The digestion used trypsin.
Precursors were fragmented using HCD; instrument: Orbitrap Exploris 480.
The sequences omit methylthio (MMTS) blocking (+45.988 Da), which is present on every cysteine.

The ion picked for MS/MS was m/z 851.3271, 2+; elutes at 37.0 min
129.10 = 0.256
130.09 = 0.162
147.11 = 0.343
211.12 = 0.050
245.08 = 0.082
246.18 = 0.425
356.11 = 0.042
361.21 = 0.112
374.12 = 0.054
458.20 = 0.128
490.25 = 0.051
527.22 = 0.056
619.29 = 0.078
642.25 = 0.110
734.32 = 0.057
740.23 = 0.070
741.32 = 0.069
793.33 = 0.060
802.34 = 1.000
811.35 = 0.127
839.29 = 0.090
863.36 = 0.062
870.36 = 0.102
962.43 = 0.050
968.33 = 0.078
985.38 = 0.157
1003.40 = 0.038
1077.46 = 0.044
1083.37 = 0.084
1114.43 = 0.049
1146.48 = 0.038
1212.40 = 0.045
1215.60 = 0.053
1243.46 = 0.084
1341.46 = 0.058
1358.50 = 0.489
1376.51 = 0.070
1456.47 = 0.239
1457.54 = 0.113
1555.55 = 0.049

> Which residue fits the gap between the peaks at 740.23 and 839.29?
The gap is 99.06, which matches valine (V), residue mass 99.07.

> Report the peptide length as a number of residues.
It contains 14 residues.

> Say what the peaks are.
147.11 y1, 246.18 y2, 361.21 y3, 490.25 y4, 619.29 y5, 734.32 y6, 863.36 y7, 962.43 y8, 1077.46 y9, 458.20 b4, 740.23 b6, 839.29 b7, 968.33 b8, 1083.37 b9, 1212.40 b10, 1456.47 b12, 1555.55 b13, 129.10 y1-H2O, 130.09 y1-NH3, 1146.48 y10-H3PO4, 211.12 b2-NH3, 527.22 b5-H3PO4, 642.25 b6-H3PO4, 741.32 b7-H3PO4, 870.36 b8-H3PO4, 985.38 b9-H3PO4, 1114.43 b10-H3PO4, 1243.46 b11-H3PO4, 1358.50 b12-H3PO4, 802.34 precursor-H3PO4++, 245.08 internal-ED, 356.11 internal-EDE-H2O, 374.12 internal-EDE

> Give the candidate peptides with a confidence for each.
ARDDS[Phospho]DVEDEEDVK, probability 99%

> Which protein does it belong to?
Uncharacterized protein (AXG93_3040s1140, A0A176W254), residues 875 to 888; it is shared, with other genes numbering 2.

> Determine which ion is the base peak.
The peak at m/z 802.34 is precursor-H3PO4++: the whole peptide after loss of phosphoric acid.

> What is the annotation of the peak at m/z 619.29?
At m/z 619.29 the ion is y5, which denotes the last 5 residues (EEDVK), charge 1+.